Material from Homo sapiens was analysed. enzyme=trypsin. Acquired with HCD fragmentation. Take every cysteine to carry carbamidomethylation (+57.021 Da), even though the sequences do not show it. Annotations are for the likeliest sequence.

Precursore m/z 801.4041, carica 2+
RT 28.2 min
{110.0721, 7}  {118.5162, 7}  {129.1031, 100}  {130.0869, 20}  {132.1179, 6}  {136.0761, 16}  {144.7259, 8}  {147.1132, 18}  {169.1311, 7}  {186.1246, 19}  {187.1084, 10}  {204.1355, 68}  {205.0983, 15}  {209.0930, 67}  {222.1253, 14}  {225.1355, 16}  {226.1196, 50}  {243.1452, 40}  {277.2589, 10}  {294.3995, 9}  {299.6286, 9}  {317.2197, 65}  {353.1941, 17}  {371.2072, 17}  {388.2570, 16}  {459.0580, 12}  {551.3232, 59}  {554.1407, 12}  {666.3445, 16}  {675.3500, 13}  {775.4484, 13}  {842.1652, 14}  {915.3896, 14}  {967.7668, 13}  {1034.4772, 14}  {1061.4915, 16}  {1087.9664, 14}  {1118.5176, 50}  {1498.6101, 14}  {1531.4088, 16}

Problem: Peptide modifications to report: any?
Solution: None to report.

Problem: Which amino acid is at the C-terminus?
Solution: Lysine (K)

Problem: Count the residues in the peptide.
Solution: The peptide has 14 residues.

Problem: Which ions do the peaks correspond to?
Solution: [(147.11, "y1"), (204.14, "y2"), (317.22, "y3"), (388.26, "y4"), (551.32, "y5"), (666.34, "y6"), (1061.49, "y9"), (1118.52, "y10"), (243.15, "b2"), (371.21, "b3"), (129.10, "y1-H2O"), (130.09, "y1-NH3"), (186.12, "y2-H2O"), (187.11, "y2-NH3"), (225.14, "b2-H2O"), (226.12, "b2-NH3"), (353.19, "b3-H2O"), (110.07, "immonium H"), (136.08, "immonium Y")]

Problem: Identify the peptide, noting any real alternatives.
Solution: NKQLGHEEDYALGK
Match confidence: 99%